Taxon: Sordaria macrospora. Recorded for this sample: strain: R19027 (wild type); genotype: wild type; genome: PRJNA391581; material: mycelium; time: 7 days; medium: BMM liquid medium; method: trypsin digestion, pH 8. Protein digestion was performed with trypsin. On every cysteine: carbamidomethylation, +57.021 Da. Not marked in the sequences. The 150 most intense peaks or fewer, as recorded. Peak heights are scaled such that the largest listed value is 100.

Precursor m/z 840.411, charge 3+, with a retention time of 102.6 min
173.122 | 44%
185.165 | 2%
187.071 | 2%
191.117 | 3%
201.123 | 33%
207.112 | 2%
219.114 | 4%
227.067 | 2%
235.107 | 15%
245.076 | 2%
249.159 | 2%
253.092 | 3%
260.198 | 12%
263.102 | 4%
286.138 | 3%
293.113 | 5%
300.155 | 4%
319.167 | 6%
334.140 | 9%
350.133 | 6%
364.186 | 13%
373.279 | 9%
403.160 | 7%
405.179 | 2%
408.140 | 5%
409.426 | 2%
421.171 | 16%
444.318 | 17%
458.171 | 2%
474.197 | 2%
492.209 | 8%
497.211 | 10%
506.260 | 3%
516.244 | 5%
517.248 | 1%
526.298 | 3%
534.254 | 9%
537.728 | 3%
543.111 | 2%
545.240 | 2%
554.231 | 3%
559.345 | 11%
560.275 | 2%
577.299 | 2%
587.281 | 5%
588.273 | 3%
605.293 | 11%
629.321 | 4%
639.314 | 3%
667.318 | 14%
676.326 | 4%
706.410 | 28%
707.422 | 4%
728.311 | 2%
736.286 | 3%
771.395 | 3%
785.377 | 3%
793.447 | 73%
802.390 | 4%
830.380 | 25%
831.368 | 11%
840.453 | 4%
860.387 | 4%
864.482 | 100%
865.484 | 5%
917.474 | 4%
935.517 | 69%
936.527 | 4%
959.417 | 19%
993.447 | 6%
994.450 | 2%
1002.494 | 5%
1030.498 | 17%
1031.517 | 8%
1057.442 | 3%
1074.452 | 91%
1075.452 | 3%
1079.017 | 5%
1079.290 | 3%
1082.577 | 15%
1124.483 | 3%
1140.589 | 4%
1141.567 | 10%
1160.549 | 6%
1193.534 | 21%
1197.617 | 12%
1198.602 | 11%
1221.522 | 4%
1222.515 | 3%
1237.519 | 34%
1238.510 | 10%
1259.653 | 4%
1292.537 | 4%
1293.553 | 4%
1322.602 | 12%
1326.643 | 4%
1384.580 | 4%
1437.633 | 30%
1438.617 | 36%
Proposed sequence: SLYPFHDGLYEDFAASFDALIK
Certainty: very strong, 99%
Runners-up: none close
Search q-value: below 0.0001
Labelled peaks: 187.071 (int. DA); 191.117 (int. FA-CO); 201.123 (b2); 207.112 (int. SF-CO); 219.114 (int. FA); 227.067 (int. ED-H2O); 235.107 (int. SF); 245.076 (int. ED); 253.092 (int. HD); 260.198 (y2); 263.102 (int. DF); 286.138 (int. DGL); 293.113 (int. YE); 300.155 (int. DAL); 334.140 (int. DFA); 350.133 (int. SFD); 364.186 (b3); 373.279 (y3); 405.179 (int. DFAA); 408.140 (int. YED); 421.171 (int. ASFD); 444.318 (y4); 497.211 (int. PFHD); 554.231 (int. PFHDG); 559.345 (y5); 588.273 (b10-H2O++); 667.318 (int. PFHDGL); 706.410 (y6); 793.447 (y7); 860.387 (b7); 864.482 (y8); 865.484 (y8 iso1); 935.517 (y9); 936.527 (y9 iso1); 1030.498 (b9); 1082.577 (y10); 1197.617 (y11); 1322.602 (b11); 1326.643 (y12); 1437.633 (b12)